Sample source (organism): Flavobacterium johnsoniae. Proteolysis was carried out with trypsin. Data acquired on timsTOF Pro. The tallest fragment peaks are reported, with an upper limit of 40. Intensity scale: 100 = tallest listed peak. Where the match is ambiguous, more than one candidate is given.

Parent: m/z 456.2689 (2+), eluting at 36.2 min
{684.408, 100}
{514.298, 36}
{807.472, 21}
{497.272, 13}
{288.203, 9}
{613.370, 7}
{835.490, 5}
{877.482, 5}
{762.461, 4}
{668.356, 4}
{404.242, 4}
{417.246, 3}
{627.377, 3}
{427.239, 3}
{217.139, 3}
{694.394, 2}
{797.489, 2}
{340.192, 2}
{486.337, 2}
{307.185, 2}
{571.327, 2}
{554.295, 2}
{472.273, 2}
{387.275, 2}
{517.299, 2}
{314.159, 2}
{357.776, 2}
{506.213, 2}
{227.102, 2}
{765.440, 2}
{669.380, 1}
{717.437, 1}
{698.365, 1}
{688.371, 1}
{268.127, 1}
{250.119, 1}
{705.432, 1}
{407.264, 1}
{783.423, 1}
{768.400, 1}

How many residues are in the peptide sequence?
The peptide is 8 residues long.

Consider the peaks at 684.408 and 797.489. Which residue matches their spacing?
A gap of 113.081 fits leucine or isoleucine (L/I), residue mass 113.084.

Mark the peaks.
288.203 [y(2) +LR], 417.246 [y(3) +E], 514.298 [y(4) +P], 627.377 [y(5) +L], 684.408 [y(6) +G], 797.489 [y(7) +I], 497.272 [y(4)-NH3], 268.127 [b(3)-NH3], 227.102 [int. PE]

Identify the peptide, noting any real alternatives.
1. NIGLPELR (confidence 99%)

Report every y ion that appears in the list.
y2, y3, y4, y5, y6 and y7.